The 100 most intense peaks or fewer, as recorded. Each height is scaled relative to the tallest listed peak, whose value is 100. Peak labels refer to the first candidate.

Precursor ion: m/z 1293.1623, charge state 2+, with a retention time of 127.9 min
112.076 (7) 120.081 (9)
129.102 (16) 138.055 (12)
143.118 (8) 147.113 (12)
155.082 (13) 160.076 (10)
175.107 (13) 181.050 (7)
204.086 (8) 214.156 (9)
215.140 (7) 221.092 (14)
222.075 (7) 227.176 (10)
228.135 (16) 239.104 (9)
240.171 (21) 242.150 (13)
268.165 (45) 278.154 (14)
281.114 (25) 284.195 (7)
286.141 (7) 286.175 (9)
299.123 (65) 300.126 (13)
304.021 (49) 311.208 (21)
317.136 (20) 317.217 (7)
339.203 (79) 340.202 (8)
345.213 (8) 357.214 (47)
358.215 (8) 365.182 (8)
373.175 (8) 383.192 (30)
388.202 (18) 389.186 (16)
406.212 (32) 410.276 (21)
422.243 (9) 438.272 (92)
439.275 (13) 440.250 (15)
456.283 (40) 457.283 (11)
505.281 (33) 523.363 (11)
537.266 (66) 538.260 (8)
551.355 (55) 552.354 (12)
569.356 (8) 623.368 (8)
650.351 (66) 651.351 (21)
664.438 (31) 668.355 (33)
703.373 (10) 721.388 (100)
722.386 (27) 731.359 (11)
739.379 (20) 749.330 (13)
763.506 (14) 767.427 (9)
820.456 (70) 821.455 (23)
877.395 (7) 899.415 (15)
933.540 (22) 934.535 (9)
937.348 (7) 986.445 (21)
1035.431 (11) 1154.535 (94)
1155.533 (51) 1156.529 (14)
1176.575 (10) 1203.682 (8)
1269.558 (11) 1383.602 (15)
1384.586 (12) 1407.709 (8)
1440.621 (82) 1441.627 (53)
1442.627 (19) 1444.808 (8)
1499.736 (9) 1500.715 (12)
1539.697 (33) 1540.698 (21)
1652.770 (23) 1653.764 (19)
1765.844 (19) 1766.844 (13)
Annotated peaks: 129.102 y(1)-H2O, 147.113 y(1), 155.082 internal PG, 215.140 internal IT, 227.176 internal IL, 228.135 internal VQ, 242.150 internal GLA, 268.165 internal PGL, 278.154 y(2), 284.195 internal LAV, 339.203 internal PGLA, 365.182 b(4)-H2O, 383.192 b(4), 388.202 y(3)-H2O, 389.186 y(3)-NH3, 406.212 y(3), 438.272 internal PGLAV, 439.275 internal PGLAV 13C, 505.281 y(4), 537.266 b(6), 551.355 internal PGLAVI, 552.354 internal PGLAVI 13C, 650.351 b(7), 651.351 b(7) 13C, 703.373 b(8)-H2O, 721.388 b(8), 722.386 b(8) 13C, 739.379 y(6), 820.456 b(9), 821.455 b(9) 13C, 899.415 y(7), 933.540 b(10), 934.535 b(10) 13C, 986.445 y(8), 1154.535 y(10), 1155.533 y(10) 13C, 1156.529 y(10) 13C2, 1269.558 y(11), 1383.602 y(12), 1440.621 y(13), 1441.627 y(13) 13C, 1442.627 y(13) 13C2, 1539.697 y(14), 1540.698 y(14) 13C, 1652.770 y(15), 1653.764 y(15) 13C, 1765.844 y(16), 1766.844 y(16) 13C
Leading candidate: (pyro)-QGITPGLAVILVGNDPASC(cam)AYVQMK 99%
Modifications: cyclisation to pyroglutamate on the N-terminus and carbamidomethylation on C19
Calculated monoisotopic mass: 2584.3029 Da
Precursor error: +2.8 ppm
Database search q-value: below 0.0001
Source protein: Bifunctional protein FolD (folD, A0AAI8MN36)
Position in protein: 27-51
Organism: Helicobacter cinaedi
Precursor neutral mass: 2584.310 Da
Order not shown by the fragments: Q1-T4, P5-G6, P16-A17, A20-Y21

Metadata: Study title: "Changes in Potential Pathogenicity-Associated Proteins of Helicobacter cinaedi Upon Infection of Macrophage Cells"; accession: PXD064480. In terms of species, the sample is from Helicobacter cinaedi CCUG 18818 = ATCC BAA-847. Conditions of this sample: strain: ATCC BAA-847. Protein cleavage by trypsin. Spectrometer: Q Exactive HF.